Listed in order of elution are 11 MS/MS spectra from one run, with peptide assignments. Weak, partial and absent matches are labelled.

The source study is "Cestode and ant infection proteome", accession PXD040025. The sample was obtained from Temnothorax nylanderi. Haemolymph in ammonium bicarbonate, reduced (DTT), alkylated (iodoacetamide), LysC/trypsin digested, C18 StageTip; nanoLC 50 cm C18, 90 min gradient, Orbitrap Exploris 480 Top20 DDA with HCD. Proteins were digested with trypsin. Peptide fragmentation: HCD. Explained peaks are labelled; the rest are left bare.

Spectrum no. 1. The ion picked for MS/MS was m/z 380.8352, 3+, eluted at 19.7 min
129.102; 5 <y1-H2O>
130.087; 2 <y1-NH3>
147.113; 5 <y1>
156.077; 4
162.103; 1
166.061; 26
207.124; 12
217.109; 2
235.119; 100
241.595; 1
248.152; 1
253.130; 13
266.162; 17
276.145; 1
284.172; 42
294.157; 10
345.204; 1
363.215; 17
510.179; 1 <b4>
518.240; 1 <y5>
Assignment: PC(cam)DHIC(cam)GPGK (likely, 75%)

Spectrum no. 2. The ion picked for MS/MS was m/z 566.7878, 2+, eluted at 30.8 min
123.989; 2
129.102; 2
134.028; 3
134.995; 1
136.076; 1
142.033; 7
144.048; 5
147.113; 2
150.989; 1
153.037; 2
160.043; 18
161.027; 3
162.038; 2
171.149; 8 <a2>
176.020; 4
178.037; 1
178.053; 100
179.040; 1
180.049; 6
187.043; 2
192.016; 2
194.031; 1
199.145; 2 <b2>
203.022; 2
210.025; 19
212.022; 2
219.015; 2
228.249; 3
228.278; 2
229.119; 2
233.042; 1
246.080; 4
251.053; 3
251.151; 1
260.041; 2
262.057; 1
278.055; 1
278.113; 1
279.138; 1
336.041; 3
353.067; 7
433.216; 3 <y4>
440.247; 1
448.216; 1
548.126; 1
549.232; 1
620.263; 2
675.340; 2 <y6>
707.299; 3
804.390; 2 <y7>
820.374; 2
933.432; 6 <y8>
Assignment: VVEEEINGSR via the M+1 peak (likely, 70%)

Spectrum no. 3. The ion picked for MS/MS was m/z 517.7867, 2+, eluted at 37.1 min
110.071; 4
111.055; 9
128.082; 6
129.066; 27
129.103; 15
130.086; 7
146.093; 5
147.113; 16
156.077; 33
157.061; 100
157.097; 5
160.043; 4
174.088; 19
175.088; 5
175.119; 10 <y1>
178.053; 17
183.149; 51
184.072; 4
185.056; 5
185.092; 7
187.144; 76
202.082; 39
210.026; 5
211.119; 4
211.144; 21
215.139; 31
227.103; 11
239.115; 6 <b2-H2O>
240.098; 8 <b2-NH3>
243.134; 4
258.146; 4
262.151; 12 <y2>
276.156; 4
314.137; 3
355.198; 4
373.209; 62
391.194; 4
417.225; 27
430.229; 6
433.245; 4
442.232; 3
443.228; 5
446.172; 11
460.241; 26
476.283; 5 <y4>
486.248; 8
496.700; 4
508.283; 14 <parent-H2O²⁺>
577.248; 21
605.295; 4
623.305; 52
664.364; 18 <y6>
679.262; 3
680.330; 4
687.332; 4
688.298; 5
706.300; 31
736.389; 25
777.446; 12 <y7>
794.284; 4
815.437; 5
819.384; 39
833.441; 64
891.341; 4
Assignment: QQLSTTLSR via the M+1 peak (likely, 80%)

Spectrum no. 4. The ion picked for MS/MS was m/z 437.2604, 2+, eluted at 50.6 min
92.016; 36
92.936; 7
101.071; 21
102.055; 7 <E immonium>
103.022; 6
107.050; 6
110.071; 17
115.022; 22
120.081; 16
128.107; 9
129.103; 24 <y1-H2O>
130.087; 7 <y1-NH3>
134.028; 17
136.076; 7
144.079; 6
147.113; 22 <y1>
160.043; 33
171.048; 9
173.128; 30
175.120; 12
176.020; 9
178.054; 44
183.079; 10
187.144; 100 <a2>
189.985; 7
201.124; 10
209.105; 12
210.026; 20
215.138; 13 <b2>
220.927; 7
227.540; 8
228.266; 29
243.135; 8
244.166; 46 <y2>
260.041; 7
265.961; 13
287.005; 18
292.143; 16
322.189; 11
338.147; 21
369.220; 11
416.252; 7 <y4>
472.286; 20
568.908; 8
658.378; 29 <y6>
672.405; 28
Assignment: TIELTAPK via the M+1 peak (probable, 95%)

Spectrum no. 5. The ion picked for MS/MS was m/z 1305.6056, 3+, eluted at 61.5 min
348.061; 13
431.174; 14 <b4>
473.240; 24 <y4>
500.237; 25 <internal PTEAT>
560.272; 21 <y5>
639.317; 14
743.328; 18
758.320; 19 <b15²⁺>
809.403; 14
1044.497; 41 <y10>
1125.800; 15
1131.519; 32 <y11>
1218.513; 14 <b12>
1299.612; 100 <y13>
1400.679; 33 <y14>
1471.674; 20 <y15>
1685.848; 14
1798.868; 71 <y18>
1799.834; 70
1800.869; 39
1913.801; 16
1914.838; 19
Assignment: AEETKPESSGDSPAEVAEVTTPTEATPASPNTATSPDNK via the M+1 peak (probable, 90%)

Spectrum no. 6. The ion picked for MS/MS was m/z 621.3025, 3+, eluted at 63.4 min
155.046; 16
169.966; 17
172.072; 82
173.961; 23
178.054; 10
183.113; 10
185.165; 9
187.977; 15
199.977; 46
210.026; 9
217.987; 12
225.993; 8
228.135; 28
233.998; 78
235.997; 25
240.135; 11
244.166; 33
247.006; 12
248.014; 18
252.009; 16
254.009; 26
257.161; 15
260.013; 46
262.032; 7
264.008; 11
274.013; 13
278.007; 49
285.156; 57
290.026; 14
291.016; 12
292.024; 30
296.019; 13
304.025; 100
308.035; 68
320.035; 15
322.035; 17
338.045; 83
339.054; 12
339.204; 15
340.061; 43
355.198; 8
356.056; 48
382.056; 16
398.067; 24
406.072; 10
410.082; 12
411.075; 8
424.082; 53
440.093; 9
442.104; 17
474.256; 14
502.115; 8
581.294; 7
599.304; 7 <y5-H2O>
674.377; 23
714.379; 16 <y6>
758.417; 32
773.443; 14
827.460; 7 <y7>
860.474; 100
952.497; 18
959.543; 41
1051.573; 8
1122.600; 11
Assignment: TC(cam)GYTNHTVLPEALER via the M+1 peak (possible, 60%)

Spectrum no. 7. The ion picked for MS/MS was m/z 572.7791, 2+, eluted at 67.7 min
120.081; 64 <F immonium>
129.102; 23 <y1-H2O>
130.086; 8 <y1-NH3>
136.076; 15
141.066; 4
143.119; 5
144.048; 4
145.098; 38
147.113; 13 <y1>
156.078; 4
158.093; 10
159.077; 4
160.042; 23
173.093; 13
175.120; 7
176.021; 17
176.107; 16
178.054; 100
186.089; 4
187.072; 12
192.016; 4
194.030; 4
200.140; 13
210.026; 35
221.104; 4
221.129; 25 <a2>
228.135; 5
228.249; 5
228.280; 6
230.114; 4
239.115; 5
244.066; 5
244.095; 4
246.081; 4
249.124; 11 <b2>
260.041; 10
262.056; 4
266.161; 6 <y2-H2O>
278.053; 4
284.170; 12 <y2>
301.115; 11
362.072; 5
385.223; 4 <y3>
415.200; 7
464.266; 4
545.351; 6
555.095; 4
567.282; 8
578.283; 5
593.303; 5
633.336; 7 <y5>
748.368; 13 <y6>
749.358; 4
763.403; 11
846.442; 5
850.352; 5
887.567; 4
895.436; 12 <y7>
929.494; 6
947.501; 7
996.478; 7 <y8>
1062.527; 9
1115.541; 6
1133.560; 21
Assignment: FTFDTFTHK via the M+1 peak (confident, 98%)

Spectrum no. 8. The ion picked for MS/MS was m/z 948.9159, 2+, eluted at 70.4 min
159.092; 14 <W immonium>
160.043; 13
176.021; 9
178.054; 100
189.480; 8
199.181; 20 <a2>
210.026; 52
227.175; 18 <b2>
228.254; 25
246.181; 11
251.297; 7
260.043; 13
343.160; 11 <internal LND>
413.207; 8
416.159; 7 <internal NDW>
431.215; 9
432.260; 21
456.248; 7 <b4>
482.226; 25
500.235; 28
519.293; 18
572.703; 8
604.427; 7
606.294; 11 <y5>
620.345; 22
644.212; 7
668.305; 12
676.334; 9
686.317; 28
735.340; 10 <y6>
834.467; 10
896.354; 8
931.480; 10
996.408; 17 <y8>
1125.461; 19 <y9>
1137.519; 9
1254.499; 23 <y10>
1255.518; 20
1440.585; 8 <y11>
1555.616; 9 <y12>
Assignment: ILNDWEETC(cam)EGC(cam)IEK via the M+1 peak (confident, 99%)

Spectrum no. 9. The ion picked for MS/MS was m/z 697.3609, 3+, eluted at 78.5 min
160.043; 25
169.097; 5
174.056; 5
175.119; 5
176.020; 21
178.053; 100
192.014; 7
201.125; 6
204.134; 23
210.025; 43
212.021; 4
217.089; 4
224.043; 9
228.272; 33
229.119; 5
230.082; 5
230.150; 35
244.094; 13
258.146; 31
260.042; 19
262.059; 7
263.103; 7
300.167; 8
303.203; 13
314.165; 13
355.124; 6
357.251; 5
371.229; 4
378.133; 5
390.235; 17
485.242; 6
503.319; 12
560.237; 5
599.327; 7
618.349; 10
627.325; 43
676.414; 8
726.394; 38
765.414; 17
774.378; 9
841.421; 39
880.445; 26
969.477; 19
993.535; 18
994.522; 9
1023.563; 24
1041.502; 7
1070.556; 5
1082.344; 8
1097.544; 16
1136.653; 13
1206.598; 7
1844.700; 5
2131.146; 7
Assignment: unidentified

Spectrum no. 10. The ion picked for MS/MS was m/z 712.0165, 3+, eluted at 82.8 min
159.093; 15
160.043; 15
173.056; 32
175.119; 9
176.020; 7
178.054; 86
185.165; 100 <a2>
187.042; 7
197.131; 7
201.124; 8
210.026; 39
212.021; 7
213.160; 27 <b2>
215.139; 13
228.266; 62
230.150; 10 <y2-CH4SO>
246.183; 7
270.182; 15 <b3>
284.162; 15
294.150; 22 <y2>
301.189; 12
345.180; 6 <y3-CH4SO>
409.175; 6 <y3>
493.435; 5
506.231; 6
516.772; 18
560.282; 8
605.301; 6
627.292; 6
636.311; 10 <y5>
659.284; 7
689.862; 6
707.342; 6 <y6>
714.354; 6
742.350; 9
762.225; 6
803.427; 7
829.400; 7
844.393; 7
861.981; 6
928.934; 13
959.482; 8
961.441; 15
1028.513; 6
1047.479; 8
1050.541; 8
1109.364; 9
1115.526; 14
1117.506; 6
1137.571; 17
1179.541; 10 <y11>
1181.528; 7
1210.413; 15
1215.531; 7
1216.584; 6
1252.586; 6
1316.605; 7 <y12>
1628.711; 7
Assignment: LVGLDGYVHSAENAANLDM(ox)K via the M+1 peak (probable, 90%)

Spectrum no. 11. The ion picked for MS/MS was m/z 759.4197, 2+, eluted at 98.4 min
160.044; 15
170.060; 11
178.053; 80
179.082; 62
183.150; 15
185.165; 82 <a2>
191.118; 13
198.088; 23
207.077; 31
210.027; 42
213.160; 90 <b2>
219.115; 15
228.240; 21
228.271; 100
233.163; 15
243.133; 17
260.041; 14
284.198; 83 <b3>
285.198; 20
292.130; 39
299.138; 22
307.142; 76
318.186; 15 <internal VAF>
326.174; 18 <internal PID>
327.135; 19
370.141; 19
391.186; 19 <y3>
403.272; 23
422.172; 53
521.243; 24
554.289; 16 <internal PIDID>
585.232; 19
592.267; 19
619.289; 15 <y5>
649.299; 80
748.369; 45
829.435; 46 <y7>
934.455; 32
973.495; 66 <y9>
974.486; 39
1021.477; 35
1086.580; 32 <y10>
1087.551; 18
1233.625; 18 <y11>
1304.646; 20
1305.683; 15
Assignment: IVAFIGSPIDIDEK via the M+1 peak (confident, 99%)